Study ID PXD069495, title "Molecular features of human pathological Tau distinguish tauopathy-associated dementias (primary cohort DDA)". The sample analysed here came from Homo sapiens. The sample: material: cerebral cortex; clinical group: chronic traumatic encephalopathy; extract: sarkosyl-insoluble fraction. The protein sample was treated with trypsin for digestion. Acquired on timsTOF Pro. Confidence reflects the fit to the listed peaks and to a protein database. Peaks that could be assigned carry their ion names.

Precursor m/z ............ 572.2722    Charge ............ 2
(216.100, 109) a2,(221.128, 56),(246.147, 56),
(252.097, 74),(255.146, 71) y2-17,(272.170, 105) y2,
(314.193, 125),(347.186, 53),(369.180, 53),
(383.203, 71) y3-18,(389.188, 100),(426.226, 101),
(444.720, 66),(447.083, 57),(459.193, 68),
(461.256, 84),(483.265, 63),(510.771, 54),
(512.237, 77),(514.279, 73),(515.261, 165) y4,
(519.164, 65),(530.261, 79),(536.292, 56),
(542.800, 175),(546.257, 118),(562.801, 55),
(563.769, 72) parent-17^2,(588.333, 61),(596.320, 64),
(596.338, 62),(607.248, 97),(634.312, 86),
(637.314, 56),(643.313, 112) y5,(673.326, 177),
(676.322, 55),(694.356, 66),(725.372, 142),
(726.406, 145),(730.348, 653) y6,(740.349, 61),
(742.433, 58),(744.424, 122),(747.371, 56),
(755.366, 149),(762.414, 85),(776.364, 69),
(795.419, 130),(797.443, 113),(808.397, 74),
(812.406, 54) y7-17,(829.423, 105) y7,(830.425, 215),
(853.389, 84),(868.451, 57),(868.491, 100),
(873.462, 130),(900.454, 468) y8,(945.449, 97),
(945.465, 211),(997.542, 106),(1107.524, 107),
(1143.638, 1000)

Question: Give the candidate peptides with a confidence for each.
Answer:
#1 NEAVSQNEPR (confidence 99%)

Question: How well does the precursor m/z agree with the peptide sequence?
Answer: Calculated m/z 572.2731 implies an error of -1.5 ppm.

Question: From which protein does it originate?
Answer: Protocadherin alpha-C2 (PCDHAC2, Q9Y5I4), residues 848 to 857.

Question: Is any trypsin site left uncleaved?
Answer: Missed cleavages: none.